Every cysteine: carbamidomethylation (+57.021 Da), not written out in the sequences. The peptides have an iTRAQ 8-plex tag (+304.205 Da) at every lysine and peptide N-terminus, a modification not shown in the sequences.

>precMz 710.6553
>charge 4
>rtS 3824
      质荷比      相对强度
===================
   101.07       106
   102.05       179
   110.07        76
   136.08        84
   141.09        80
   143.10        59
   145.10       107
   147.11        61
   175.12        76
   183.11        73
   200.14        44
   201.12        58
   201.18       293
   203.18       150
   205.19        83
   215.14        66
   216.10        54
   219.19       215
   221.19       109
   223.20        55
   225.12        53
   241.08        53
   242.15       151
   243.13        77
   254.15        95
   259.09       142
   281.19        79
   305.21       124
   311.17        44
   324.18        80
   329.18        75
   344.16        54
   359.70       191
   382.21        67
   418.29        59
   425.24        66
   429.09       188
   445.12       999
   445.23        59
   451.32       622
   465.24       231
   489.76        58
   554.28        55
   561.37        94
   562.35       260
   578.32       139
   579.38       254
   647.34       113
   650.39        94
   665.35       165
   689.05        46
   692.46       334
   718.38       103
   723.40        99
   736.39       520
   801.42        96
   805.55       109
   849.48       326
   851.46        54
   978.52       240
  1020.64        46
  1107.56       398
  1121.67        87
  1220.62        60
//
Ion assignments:
- 451.32: y1 +K
- 579.38: y2 +Q
- 692.46: y3 +L
- 805.55: y4 +I
- 1020.64: y6 +SQ
- 1121.67: y7 +T
- 465.24: b1 +C
- 578.32: b2 +L
- 665.35: b3 +S
- 736.39: b4 +A
- 849.48: b5 +L
- 978.52: b6 +E
- 1107.56: b7 +E
- 561.37: y2-H2O
- 562.35: y2-NH3
- 647.34: b3-H2O
- 718.38: b4-H2O
- 183.11: int. LS-H2O
- 201.12: int. LS
- 215.14: int. TL
- 216.10: int. SQ
- 225.12: int. LE-H2O
- 241.08: int. EE-H2O
- 242.15: int. LQ
- 243.13: int. LE
- 259.09: int. EE
- 311.17: int. QVT-H2O
- 329.18: int. QVT
- 101.07: Q immonium
- 102.05: E immonium
- 305.21: intact tag
Suggested sequence: CLSALEELGTLQVTSQILQK 99%
PTMs: only the fixed ones
Calculated monoisotopic mass: 2838.5986 Da
Precursor mass error: -2.3 ppm
Explained intensity: 57%
Observed mass: 2838.592 Da

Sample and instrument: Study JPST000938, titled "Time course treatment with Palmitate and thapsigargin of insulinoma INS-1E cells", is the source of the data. The sample was sourced from Rattus rattus. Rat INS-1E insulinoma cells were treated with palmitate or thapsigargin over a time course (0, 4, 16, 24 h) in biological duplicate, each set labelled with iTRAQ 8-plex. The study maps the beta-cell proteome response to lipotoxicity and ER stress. The enzyme used for digestion was trypsin. For these measurements the instrument was LTQ Orbitrap Velos and fragmentation was done by HCD.